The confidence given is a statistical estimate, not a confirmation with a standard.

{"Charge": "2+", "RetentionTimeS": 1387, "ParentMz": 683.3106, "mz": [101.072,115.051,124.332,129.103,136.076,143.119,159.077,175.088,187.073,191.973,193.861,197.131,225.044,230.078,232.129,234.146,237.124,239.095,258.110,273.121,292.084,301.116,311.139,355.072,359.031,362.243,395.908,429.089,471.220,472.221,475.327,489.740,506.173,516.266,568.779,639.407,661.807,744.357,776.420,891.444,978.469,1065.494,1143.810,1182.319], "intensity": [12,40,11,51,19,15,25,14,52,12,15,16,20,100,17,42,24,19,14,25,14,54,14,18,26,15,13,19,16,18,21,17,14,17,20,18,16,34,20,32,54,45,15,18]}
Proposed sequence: [+43.0058]-ADASSDDADLKSK
ID confidence: probable, 85%
Runners-up: something else, outside chance, 15%
Cleavages seen: 9 of 12 | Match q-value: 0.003 | Observed mass: 1364.607 Da | Residues the ladder does not order: D7-D9, S12-K13
Peak annotations: y2 234.146, y3 362.243, y4 475.327, y7 776.420, y8 891.444, y9 978.469, y9 2+ 489.740, y11 2+ 568.779, b1 115.051, b2 230.078, b3 301.116, y1-H2O 129.103, a3 273.121, int AS 159.077, int DA 187.073

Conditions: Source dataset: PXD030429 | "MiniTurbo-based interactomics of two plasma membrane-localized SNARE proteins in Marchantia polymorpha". Source species: Marchantia polymorpha. Cleaved with trypsin. Acquisition details: instrument Q Exactive, fragmentation HCD.